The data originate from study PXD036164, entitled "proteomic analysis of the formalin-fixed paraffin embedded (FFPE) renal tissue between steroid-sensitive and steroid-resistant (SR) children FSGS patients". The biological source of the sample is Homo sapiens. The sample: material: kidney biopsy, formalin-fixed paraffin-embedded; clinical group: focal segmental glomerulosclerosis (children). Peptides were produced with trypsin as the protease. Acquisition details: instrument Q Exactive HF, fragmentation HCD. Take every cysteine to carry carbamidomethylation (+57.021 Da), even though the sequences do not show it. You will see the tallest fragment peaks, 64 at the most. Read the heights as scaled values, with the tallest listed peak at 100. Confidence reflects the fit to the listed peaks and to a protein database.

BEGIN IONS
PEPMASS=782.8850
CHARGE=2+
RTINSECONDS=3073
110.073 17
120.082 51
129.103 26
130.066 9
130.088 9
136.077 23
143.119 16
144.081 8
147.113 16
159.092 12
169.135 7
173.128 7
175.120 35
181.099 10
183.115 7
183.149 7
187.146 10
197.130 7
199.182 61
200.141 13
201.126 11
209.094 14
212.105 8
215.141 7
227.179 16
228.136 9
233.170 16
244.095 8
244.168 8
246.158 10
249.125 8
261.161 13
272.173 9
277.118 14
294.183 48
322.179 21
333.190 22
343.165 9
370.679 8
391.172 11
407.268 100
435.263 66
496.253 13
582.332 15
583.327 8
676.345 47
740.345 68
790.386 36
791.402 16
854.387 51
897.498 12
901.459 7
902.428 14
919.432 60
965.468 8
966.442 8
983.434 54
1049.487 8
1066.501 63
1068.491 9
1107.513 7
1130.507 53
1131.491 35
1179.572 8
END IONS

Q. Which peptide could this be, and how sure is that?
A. {"[Gln->pyro-Glu]-QPIIFENPM[Oxidation]YSAR": 0.99}

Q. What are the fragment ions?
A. 175.120: y1 +R | 246.158: y2 +A | 333.190: y3 +S | 496.253: y4 +Y | 740.345: y6 +PM[Oxidation] | 370.679: y6²⁺ | 854.387: y7 +N | 983.434: y8 +E | 1130.507: y9 +F | 209.094: b2 +[Gln->pyro-Glu]-QP | 322.179: b3 +I | 435.263: b4 +I | 582.332: b5 +F | 676.345: y6-CH4SO | 790.386: y7-CH4SO | 919.432: y8-CH4SO | 1066.501: y9-CH4SO | 181.099: a2 | 294.183: a3 | 407.268: a4 | 199.182: internal-II-CO | 212.105: internal-NP | 227.179: internal-II | 244.095: internal-EN | 249.125: internal-FE-CO | 261.161: internal-IF | 277.118: internal-FE | 120.082: immonium F | 136.077: immonium Y

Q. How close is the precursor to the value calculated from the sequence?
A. The mass error is +10.4 ppm, as the calculated m/z is 782.8769.

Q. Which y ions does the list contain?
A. y1, y2, y3, y4, y6, y7, y8 and y9.

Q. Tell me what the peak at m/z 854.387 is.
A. That peak, m/z 854.387, is y7: the last 7 residues (NPMYSAR), charge 1+.

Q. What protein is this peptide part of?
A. Low-density lipoprotein receptor-related protein 2 (LRP2, P98164), residues 4517 to 4529.